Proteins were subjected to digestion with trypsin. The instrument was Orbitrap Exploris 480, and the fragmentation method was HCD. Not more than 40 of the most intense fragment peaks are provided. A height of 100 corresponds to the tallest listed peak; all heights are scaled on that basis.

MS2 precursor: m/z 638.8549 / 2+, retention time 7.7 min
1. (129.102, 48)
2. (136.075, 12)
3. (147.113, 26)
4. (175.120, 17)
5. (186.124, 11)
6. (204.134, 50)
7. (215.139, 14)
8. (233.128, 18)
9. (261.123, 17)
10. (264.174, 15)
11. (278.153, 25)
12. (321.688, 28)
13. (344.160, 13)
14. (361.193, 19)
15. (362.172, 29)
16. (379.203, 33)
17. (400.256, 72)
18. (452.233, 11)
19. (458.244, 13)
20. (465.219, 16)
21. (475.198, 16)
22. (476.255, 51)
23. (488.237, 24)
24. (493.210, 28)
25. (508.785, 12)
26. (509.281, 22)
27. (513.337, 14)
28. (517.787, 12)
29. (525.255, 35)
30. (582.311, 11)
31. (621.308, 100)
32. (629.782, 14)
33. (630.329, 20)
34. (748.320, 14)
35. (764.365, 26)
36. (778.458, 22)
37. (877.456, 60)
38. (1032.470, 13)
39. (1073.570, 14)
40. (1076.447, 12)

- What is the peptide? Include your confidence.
  LEQQHQLPVGK (99%)

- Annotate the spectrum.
  129.102 = y1-H2O, 147.113 = y1, 186.124 = y2-H2O, 204.134 = y2, 215.139 = a2, 400.256 = y4, 509.281 = y9-NH3^2+, 513.337 = y5, 517.787 = y9^2+, 582.311 = y10^2+, 630.329 = precursor-NH3^2+, 764.365 = b6, 778.458 = y7, 877.456 = b7, 1073.570 = b9

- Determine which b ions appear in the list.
  b6, b7 and b9.

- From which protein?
  Citrate lyase subunit beta / citryl-CoA lyase (SAMN02745219_00139, A0A1M6AGQ1, Desulfofundulus thermosubterraneus), residues 109 to 119.

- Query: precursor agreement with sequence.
  The theoretical value, m/z 638.8540, yields a relative error of +1.3 ppm.